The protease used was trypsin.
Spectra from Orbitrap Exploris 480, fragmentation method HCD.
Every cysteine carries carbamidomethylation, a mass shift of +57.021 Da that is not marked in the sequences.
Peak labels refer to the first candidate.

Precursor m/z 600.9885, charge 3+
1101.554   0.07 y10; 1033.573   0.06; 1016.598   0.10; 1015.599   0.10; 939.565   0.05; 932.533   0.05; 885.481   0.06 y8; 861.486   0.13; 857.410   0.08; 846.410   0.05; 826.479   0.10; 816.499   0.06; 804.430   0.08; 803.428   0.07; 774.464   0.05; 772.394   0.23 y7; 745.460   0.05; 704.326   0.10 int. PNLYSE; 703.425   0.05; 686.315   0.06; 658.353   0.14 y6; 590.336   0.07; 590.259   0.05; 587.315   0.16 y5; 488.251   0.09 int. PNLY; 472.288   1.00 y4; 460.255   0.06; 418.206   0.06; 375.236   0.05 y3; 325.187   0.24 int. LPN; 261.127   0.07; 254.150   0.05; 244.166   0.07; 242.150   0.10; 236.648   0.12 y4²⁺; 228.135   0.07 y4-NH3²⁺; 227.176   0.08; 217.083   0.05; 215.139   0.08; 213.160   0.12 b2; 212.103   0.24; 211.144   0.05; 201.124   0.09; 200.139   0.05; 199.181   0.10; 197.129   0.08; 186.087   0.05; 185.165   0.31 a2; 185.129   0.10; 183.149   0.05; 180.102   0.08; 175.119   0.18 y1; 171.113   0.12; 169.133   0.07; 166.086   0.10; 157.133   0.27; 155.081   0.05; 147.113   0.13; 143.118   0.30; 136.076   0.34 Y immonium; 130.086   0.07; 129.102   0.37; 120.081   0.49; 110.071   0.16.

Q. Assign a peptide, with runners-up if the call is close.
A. VLPNLYSELNADPVTR
Assignment confidence: secure
Competing matches: nothing close

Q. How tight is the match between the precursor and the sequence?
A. Theory gives m/z 600.9879; the error is then +1.1 ppm.

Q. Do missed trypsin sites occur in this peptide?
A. No missed cleavages.

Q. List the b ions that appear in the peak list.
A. b2.